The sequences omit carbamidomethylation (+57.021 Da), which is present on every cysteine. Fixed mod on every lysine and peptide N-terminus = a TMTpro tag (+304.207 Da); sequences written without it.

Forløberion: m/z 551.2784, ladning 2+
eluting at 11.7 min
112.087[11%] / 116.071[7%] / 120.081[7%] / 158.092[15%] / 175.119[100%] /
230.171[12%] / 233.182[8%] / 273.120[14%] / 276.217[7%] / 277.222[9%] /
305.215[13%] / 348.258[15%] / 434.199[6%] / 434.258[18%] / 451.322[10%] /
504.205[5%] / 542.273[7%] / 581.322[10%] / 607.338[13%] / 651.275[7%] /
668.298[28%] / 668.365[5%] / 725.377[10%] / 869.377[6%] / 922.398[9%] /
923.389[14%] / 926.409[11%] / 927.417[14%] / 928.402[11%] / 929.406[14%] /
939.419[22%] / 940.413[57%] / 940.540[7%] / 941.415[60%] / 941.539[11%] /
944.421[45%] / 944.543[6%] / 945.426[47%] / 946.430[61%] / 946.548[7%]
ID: EFSGSDR (99%)
Modified residues: only the fixed ones
Theoretical neutral mass: 1100.5423 Da
Mass error: -0.0 ppm
Matched intensity: 35%
Cleavages seen: 5 of 6
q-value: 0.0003
Neutral mass: 1100.542 Da
Stretches of unproven order: S5-D6
Peak identities:
112.087	Imm-R-17
120.081	Imm-F
158.092	y1-17
175.119	y1
273.120	y2-17
305.215	intact tag
434.199	y4
434.258	b1
504.205	y5-17
542.273	prec-18^2+
581.322	b2
651.275	y6-17
668.298	y6
668.365	b3
725.377	b4

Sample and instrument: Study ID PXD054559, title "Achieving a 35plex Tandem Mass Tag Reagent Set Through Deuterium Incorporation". Organism: Homo sapiens. Conditions of this sample: material: cells. Proteolysis: trypsin. The method of fragmentation was HCD.